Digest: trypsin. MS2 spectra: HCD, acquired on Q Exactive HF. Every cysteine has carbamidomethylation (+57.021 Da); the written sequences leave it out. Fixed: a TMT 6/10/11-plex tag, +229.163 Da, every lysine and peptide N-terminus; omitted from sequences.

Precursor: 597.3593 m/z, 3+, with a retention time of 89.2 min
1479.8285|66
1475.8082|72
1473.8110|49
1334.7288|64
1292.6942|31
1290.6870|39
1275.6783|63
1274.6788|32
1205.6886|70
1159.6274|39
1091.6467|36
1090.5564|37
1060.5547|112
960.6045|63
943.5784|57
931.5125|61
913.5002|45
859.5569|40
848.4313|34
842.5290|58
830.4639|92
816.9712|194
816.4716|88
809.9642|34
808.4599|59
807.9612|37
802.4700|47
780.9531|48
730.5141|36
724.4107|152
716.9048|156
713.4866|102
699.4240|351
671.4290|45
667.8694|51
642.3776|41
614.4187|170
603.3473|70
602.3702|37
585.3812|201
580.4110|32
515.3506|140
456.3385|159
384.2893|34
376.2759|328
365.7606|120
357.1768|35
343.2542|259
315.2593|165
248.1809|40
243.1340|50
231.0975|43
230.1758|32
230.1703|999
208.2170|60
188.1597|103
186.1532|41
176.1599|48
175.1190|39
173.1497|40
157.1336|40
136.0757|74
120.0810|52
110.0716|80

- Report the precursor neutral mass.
  By the relation M = (m/z − 1.00728) × 3, M is 1789.056 Da.

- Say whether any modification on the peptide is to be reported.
  Nope.

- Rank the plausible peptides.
  LLENMTEVVRK
Confidence in the match: 0.99

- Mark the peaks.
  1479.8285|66 n/a
1475.8082|72 n/a
1473.8110|49 n/a
1334.7288|64 y9
1292.6942|31 n/a
1290.6870|39 n/a
1275.6783|63 n/a
1274.6788|32 n/a
1205.6886|70 y8
1159.6274|39 b8
1091.6467|36 y7
1090.5564|37 n/a
1060.5547|112 b7
960.6045|63 y6
943.5784|57 y6-NH3
931.5125|61 b6
913.5002|45 b6-H2O
859.5569|40 y5
848.4313|34 n/a
842.5290|58 y5-NH3
830.4639|92 b5
816.9712|194 n/a
816.4716|88 n/a
809.9642|34 n/a
808.4599|59 n/a
807.9612|37 n/a
802.4700|47 a5
780.9531|48 n/a
730.5141|36 y4
724.4107|152 y10²⁺
716.9048|156 n/a
713.4866|102 y4-NH3
699.4240|351 b4
671.4290|45 a4
667.8694|51 y9²⁺
642.3776|41 n/a
614.4187|170 y3-NH3
603.3473|70 y8²⁺
602.3702|37 n/a
585.3812|201 b3
580.4110|32 n/a
515.3506|140 y2-NH3
456.3385|159 b2
384.2893|34 n/a
376.2759|328 y1
365.7606|120 y4²⁺
357.1768|35 internal-LEN
343.2542|259 b1
315.2593|165 a1
248.1809|40 n/a
243.1340|50 internal-LE
231.0975|43 internal-TE
230.1758|32 n/a
230.1703|999 whole tag
208.2170|60 n/a
188.1597|103 n/a
186.1532|41 n/a
176.1599|48 n/a
175.1190|39 n/a
173.1497|40 n/a
157.1336|40 n/a
136.0757|74 n/a
120.0810|52 n/a
110.0716|80 n/a

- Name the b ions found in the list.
  b1, b2, b3, b4, b5, b6, b7 and b8.

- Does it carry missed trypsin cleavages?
  Cleavage did not occur after R10; the total is 1.

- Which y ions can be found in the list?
  y1, y4, y5, y6, y7, y8, y9 and y10.

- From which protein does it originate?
  Pyridoxal-dependent decarboxylase domain-containing protein 1 (PDXDC1, Q6P996), residues 605 to 615.